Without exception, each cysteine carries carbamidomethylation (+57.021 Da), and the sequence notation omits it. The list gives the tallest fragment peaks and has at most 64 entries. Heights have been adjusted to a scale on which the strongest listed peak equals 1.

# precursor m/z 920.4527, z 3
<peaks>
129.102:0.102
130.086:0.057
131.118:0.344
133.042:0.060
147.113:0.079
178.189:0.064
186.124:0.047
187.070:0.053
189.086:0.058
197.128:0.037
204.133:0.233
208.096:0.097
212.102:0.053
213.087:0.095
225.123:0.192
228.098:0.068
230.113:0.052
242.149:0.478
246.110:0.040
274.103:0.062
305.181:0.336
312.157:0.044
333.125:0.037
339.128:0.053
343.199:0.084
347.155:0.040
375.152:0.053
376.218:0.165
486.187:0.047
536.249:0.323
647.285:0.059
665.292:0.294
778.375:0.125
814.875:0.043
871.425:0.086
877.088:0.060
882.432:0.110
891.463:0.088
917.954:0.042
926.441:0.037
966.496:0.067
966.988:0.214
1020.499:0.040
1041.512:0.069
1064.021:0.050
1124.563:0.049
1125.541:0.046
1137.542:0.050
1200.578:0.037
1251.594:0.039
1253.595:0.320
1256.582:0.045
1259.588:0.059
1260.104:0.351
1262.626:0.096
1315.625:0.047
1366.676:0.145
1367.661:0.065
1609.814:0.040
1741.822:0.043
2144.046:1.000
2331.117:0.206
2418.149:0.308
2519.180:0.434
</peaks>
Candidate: IQTSGEPDVAERVDLEELIECATGK - high
Molecular formula: C115H191N31O45S | Theoretical neutral mass: 2758.3331 Da | Share of listed intensity explained: 57% | Observed mass: 2758.336 Da
Fragment ions:
<peaks>
129.102:0.102 [y1-H2O]
130.086:0.057 [y1-NH3]
131.118:0.344 [n/a]
133.042:0.060 [Imm-C(cam)]
147.113:0.079 [y1]
178.189:0.064 [n/a]
186.124:0.047 [y2-H2O]
187.070:0.053 [GE internal]
189.086:0.058 [TS internal]
197.128:0.037 [n/a]
204.133:0.233 [y2]
208.096:0.097 [n/a]
212.102:0.053 [QT-H2O internal]
213.087:0.095 [PD internal]
225.123:0.192 [b2-NH3]
228.098:0.068 [TSG-H2O internal]
230.113:0.052 [QT internal]
242.149:0.478 [b2]
246.110:0.040 [TSG internal]
274.103:0.062 [SGE internal]
305.181:0.336 [y3]
312.157:0.044 [PDV internal]
333.125:0.037 [CAT internal]
339.128:0.053 [n/a]
343.199:0.084 [b3]
347.155:0.040 [n/a]
375.152:0.053 [TSGE internal]
376.218:0.165 [y4]
486.187:0.047 [n/a]
536.249:0.323 [y5]
647.285:0.059 [y6-H2O]
665.292:0.294 [y6]
778.375:0.125 [y7]
814.875:0.043 [n/a]
871.425:0.086 [n/a]
877.088:0.060 [n/a]
882.432:0.110 [n/a]
891.463:0.088 [y8]
917.954:0.042 [n/a]
926.441:0.037 [b17-NH3(2+)]
966.496:0.067 [y17(2+)]
966.988:0.214 [n/a]
1020.499:0.040 [y9]
1041.512:0.069 [n/a]
1064.021:0.050 [y19-NH3(2+)]
1124.563:0.049 [n/a]
1125.541:0.046 [n/a]
1137.542:0.050 [n/a]
1200.578:0.037 [n/a]
1251.594:0.039 [n/a]
1253.595:0.320 [n/a]
1256.582:0.045 [n/a]
1259.588:0.059 [y23(2+)]
1260.104:0.351 [n/a]
1262.626:0.096 [y11]
1315.625:0.047 [n/a]
1366.676:0.145 [n/a]
1367.661:0.065 [n/a]
1609.814:0.040 [n/a]
1741.822:0.043 [n/a]
2144.046:1.000 [y19]
2331.117:0.206 [n/a]
2418.149:0.308 [n/a]
2519.180:0.434 [n/a]
</peaks>

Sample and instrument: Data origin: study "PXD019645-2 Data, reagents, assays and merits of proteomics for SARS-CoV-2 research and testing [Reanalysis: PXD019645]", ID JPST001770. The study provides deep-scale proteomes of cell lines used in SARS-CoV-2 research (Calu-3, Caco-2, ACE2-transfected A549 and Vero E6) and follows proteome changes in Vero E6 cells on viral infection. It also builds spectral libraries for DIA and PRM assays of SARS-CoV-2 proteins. Proteins were digested with trypsin. Data were collected on Orbitrap Fusion Lumos.